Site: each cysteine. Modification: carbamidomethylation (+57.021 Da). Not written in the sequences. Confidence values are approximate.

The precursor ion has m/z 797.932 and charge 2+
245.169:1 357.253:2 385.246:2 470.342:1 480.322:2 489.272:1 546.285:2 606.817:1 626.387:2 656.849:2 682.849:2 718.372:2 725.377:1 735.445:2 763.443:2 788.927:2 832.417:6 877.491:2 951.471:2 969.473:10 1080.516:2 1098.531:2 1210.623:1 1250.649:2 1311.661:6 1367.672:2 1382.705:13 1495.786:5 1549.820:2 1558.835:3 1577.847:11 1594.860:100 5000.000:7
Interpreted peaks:
| m/z | ion |
|---|---|
| 357.253 | a4 |
| 385.246 | b4 |
| 480.322 | b5-H2O |
| 489.272 | y5 |
| 546.285 | y6 |
| 626.387 | b6 |
| 682.849 | y14-H2O++ |
| 718.372 | y8 |
| 763.443 | b7 |
| 788.927 | prec-H2O++ |
| 832.417 | y9 |
| 877.491 | b8 |
| 951.471 | y10-H2O |
| 969.473 | y10 |
| 1080.516 | y11-NH3 |
| 1210.623 | y12 |
| 1250.649 | b13 |
| 1311.661 | y13 |
| 1382.705 | y14 |
| 1495.786 | y15 |
| 1594.860 | prec |
Suggested sequence: VLATIQHNTAGSGTPK
How sure: 0.99
Formula: C68H115N21O23
Theoretical neutral mass: 1593.8475 Da
Bonds covered: 10 of 15
Observed mass: 1593.849 Da
Order not fixed by the main ion series: I5-Q6, T9-A10, S12-G13, T14-K16

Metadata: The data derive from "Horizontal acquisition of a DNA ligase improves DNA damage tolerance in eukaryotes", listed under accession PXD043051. Organism: Adineta vaga. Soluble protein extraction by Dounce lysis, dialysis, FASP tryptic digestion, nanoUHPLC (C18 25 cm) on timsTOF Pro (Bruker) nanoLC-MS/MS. Proteolysis was carried out with trypsin. MS instrument: timsTOF Pro.